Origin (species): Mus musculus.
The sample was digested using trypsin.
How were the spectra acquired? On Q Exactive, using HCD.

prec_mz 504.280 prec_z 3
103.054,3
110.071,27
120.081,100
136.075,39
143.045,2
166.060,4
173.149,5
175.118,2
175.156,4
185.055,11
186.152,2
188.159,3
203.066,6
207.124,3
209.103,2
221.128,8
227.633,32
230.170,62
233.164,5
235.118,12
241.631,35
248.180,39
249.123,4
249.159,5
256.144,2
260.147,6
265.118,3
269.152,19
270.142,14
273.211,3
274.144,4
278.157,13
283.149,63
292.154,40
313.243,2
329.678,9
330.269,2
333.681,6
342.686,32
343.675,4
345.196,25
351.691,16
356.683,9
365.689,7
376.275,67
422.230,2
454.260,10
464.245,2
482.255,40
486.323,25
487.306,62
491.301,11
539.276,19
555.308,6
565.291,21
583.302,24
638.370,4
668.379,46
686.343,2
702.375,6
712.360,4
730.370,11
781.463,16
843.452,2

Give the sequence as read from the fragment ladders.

Precursor m/z = 504.280, charge = 3+, neutral mass = 1509.818 Da.

Beginning at water plus a proton (19.018), read the y ions from the C-terminus:
y1 376.275: +357.257 = K(+229.16)
y3 668.379: +292.104 = a mass that would fit E + Y
y4 781.463: +113.084 = L/I
Last y ion to whole peptide (MH+): 729.36 = a gap (residues unknown)

The b series is read from the N-terminus and starts from a proton (1.007):
b1 345.196: +344.189 = D with the terminal +229.16
b2 482.255: +137.059 = H
b3 583.302: +101.047 = T
b4 730.370: +147.068 = F
b5 843.452: +113.082 = L/I
From: last b ion; to: whole peptide (MH+ - H2O); difference: 649.36 = a gap (residues unknown)

Combined: (tmt)-DHTFL[292.104]K(tmt). These steps give only the mass of each gap. I and L are not distinguished.

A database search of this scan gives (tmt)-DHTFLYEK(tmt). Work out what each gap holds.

YE weighs 292.106, for the gap of 292.104.
The peptide's calculated mass is 1509.823 Da.

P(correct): 99%
Explained peaks: 110.071 immonium H | 120.081 immonium F | 136.075 immonium Y | 221.128 internal TF-CO | 230.170 cleaved tag | 241.631 b2²⁺ | 249.123 internal TF | 283.149 b3-H2O²⁺ | 292.154 b3²⁺ | 345.196 b1 | 356.683 b4-H2O²⁺ | 365.689 b4²⁺ | 376.275 y1 | 422.230 b5²⁺ | 454.260 a2 | 464.245 b2-H2O | 482.255 b2 | 487.306 y2-H2O | 555.308 a3 | 565.291 b3-H2O | 583.302 b3 | 668.379 y3 | 702.375 a4 | 712.360 b4-H2O | 730.370 b4 | 781.463 y4 | 843.452 b5